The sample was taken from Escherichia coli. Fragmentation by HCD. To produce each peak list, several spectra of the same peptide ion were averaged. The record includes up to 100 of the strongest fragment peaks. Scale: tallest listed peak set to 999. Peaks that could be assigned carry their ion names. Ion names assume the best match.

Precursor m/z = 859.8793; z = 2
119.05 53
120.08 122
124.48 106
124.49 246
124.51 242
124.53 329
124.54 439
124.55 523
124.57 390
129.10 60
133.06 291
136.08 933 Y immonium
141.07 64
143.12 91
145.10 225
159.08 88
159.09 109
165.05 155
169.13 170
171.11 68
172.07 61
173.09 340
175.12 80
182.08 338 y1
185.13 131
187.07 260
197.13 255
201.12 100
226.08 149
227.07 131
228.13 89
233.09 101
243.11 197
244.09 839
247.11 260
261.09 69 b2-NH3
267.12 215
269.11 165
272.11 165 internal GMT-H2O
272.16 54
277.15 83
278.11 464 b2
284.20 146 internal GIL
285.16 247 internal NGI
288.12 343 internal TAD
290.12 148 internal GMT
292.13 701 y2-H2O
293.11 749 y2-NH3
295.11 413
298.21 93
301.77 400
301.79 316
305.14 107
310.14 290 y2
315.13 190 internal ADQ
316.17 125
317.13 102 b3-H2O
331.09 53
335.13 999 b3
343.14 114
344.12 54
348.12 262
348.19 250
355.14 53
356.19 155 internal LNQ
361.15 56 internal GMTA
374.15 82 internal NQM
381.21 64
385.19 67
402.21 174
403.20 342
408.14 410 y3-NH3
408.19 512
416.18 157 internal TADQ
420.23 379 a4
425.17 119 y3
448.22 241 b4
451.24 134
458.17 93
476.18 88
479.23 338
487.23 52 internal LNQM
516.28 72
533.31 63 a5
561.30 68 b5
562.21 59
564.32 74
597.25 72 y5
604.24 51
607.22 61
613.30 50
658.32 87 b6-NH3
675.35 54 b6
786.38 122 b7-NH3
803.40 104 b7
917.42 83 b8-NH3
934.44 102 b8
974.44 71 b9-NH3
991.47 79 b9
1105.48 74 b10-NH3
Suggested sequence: YNGILNQMGMTADQY
ID confidence: 99%
Mods: none; Source protein: Periplasmic chaperone PpiD (ppiD, P0ADY1); Protein positions: 138-152; Organism: Escherichia coli; Residues the ladder does not order: Y1-N2, T11-A12